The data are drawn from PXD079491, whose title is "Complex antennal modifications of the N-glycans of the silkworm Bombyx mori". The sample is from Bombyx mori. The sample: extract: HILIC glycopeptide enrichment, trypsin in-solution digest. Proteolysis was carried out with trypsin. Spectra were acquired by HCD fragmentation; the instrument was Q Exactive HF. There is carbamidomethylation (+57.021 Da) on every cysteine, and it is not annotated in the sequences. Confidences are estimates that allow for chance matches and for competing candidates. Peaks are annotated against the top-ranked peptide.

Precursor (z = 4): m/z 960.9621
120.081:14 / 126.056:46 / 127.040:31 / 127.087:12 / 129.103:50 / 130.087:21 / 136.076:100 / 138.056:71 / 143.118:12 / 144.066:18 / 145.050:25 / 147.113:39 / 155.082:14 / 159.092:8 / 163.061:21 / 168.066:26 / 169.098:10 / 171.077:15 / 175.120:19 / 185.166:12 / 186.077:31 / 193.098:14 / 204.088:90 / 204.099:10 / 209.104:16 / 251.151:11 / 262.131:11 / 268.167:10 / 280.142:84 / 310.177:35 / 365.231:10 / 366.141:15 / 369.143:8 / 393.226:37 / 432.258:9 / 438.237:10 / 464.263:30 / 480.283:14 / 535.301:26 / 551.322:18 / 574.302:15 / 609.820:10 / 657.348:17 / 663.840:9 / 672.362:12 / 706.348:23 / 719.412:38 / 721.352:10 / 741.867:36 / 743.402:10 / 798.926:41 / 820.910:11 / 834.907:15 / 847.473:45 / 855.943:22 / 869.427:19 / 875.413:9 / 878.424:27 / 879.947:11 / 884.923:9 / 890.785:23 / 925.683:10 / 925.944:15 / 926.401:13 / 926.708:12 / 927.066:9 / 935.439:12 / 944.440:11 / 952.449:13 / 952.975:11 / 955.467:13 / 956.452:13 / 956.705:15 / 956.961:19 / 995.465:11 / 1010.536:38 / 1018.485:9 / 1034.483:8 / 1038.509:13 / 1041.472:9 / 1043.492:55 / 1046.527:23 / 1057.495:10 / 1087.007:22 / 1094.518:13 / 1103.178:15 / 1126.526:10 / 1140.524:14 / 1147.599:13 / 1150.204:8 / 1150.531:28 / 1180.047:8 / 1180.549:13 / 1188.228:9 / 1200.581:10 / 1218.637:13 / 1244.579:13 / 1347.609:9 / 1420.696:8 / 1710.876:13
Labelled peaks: imm Y (136.076) | b3 (280.142) | y21²⁺ (1043.492) | y1-H2O (129.103) | y9 (847.473) | y1 (147.113) | y7 (719.412) | y10 (1010.536) | b4 (393.226) | b16²⁺ (741.867) | y2 (310.177) | b5 (464.263) | y35³⁺ M+1 (1150.531) | b18²⁺ (878.424) | b6 (535.301) | b15²⁺ (706.348) | y22²⁺ (1087.007) | y1-NH3 (130.087) | precursor-NH3⁴⁺ M+1 (956.961) | y5 (551.322) | internal AH (209.104) | y11²⁺ (574.302) | b17²⁺ (834.907) | precursor-NH3⁴⁺ (956.705) | internal PG (155.082) | y4 (480.283) | y23²⁺ M+1 (1180.549) | b20²⁺ (955.467) | precursor-H2O⁴⁺ (956.452) | y11 (1147.599) | y12 (1218.637) | b7 (672.362) | internal PG-CO (127.087) | b29³⁺ (944.440) | b3-H2O (262.131) | internal HL (251.151) | b13-NH3 (1200.581) | y12²⁺ (609.820) | internal AP (169.098) | b8 (743.402) | y34³⁺ (1126.526) | a4 (365.231) | b28²⁺ (1347.609) | b32³⁺ (1041.472) | y18²⁺ (884.923) | y26³⁺ (875.413) | y14 (1420.696) | y21-H2O²⁺ (1034.483) | imm W (159.092) | y35³⁺ (1150.204) | y23²⁺ (1180.047)
Sequences that fit:
  AAHLAAHAQASTSHGAWSPGYGGYASDAHYGAPAAGLYK | 0.99
Elemental formula: C172H242N50O52
Monoisotopic mass: 3839.7829 Da
Share of listed intensity explained: 55%
Backbone bonds with an ion: 23 of 38
Protein: Putative cuticle protein (BmorCPH30, C0H6I7)
Residues: 46-84
Species: Bombyx mori
Stretches of unproven order: A1-H3, Q9-S13, H14-G15, P19-G20, G22-A25, S26-D27, G31-A32, P33-A34, G36-L37